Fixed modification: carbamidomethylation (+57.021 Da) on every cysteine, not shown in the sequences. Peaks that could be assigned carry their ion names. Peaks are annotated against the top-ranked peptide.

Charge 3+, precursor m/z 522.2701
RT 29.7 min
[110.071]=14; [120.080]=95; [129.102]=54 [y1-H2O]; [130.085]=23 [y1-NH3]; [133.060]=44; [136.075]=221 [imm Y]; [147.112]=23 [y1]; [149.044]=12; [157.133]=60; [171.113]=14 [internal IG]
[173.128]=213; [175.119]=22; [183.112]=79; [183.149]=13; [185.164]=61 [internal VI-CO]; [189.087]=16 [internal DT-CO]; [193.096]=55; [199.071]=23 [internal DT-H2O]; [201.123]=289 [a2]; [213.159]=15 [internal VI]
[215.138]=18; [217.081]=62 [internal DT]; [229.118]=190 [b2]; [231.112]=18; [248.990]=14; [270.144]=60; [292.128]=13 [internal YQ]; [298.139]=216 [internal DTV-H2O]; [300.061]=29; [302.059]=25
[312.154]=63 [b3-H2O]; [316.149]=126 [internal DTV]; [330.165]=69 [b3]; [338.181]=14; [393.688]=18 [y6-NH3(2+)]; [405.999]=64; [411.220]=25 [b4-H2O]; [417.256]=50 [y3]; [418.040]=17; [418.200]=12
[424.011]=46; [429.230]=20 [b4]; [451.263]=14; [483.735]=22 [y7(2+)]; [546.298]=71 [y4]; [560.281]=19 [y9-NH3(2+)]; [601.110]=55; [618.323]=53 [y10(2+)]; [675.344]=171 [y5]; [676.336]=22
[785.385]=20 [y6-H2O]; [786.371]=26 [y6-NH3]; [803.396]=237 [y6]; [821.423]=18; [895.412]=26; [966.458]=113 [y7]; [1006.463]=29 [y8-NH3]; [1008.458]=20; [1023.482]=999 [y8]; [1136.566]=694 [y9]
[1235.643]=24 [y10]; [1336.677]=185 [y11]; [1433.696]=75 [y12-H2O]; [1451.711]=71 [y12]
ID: IDTVIGYQEENRK, probability 99%
Molecular formula: C67H109N19O24
Monoisotopic mass: 1563.7893 Da
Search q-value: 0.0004
Measured neutral mass: 1563.788 Da

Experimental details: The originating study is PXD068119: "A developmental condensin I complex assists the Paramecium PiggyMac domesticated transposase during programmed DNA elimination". The sample was taken from Paramecium tetraurelia. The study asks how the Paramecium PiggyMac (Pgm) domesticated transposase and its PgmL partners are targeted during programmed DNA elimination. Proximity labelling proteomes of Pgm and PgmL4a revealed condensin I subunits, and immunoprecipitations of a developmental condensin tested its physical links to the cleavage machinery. The digest was prepared with trypsin. Analysis was carried out on timsTOF Pro 2.